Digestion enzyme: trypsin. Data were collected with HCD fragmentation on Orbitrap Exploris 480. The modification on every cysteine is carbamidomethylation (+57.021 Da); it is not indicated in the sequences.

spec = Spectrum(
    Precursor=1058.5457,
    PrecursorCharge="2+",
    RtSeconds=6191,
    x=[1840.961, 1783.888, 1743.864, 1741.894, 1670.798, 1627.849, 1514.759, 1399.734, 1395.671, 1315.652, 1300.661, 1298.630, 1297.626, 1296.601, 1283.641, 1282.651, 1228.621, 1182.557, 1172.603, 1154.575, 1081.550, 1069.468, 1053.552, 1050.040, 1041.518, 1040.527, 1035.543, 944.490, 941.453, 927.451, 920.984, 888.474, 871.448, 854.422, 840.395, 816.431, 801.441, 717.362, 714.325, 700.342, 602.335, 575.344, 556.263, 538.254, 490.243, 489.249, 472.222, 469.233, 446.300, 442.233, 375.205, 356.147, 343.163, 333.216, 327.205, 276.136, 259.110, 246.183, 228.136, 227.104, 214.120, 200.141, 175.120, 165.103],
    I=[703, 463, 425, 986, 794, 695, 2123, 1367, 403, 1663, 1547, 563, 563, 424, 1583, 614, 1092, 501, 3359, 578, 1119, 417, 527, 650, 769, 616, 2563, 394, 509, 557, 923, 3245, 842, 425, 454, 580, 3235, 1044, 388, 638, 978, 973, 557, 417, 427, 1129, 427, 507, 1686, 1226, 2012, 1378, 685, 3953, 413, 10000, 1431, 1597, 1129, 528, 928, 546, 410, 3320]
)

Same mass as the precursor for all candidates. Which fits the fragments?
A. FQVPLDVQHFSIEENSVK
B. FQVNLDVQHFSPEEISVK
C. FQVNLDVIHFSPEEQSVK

Best fit: B
b and y ions with a match: 10 for A, 28 for B and 17 for C.

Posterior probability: 99%
Peak assignments:
276.136 b2
333.216 y3
1172.603 y10
888.474 y8
801.441 y7
1035.543 y9
1514.759 y13
375.205 b3
446.300 y4
1315.652 b11
246.183 y2
1283.641 y11-NH3
1300.661 y11
259.110 b2-NH3
356.147 internal-PEE
1399.734 y12
442.233 internal-VNLD
228.136 internal-QV
489.249 b4
1081.550 b9
1228.621 b10
717.362 b6
1741.894 y15
602.335 b5
575.344 y5
214.120 internal-VN
920.984 y16^2+
871.448 y15^2+
1670.798 b14
1840.961 y16
1627.849 y14
343.163 internal-NLD
1050.040 precursor-NH3^2+
1282.651 y11-H2O
816.431 b7
1298.630 b11-NH3
556.263 internal-PEEIS
200.141 internal-QV-CO
227.104 internal-PE
1053.552 a9
469.233 internal-PEEI
1783.888 b15
472.222 b4-NH3
327.205 internal-VNL
1395.671 b12-NH3
944.490 b8